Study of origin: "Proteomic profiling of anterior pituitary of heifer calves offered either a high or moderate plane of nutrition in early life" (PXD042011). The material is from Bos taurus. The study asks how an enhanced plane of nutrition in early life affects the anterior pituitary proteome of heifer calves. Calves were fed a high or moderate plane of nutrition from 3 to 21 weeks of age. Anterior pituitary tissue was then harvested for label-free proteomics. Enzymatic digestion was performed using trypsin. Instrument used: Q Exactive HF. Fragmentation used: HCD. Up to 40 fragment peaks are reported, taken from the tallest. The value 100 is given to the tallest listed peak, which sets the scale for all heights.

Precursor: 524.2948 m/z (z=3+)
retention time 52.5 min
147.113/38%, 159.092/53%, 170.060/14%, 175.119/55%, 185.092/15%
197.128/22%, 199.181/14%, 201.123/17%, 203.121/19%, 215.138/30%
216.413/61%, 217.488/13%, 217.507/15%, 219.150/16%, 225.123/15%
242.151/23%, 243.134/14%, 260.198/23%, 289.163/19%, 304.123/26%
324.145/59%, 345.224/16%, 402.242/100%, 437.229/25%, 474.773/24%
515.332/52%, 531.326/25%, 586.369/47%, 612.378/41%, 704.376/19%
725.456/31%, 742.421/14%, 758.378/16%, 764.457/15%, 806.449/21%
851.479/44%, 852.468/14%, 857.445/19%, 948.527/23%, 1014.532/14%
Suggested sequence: VFRLPEDQAIINR
Probability: 99%
PTMs: none
Elemental formula: C70H115N21O20
Explained intensity: 29%
Bond coverage: 7 of 12
Taxon: Bos taurus
Neutral mass: 1569.863 Da
Order not shown by the fragments: V1-E6
Assigned peaks: 175.12 [y1], 219.15 [a2], 289.16 [y2], 402.24 [y3], 515.33 [y4], 586.37 [y5], 742.42 [b6], 857.45 [b7]